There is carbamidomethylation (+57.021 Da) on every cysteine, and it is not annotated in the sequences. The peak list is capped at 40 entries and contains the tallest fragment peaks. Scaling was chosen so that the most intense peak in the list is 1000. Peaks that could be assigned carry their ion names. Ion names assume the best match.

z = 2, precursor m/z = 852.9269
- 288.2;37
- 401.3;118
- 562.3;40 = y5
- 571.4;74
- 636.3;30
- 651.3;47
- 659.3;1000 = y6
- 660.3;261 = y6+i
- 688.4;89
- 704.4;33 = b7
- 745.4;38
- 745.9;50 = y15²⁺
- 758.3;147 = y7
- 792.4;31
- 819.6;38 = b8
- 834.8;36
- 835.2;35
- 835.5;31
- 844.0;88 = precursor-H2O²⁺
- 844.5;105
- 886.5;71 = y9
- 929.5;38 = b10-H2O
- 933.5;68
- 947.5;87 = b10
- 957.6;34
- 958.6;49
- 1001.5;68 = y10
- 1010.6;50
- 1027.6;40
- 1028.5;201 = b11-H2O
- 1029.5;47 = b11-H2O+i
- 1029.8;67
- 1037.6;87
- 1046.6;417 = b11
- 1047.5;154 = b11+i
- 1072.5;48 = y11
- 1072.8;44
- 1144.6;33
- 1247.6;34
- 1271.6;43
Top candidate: TLSFAIADGAVPSNEGR, fairly confident
Modified residues: none
Formula: C73H117N21O26
Theoretical neutral mass: 1703.8479 Da
Intensity explained: 70%
Source protein: Alanine--tRNA ligase (AB1Y20_019130, A0AB34JQC2)
Position in protein: 308-324
Taxon: Prymnesium parvum
Residues whose order the peaks leave open: T1-L2, S3-I6, G9-A10, S13-R17

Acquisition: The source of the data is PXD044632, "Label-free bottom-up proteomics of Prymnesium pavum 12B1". Sample source (organism): Prymnesium parvum. Digestion of the proteins employed trypsin. Mass spectrometer: Orbitrap Fusion. Fragmentation method: CID. Fragment m/z values are accurate only to about 0.5.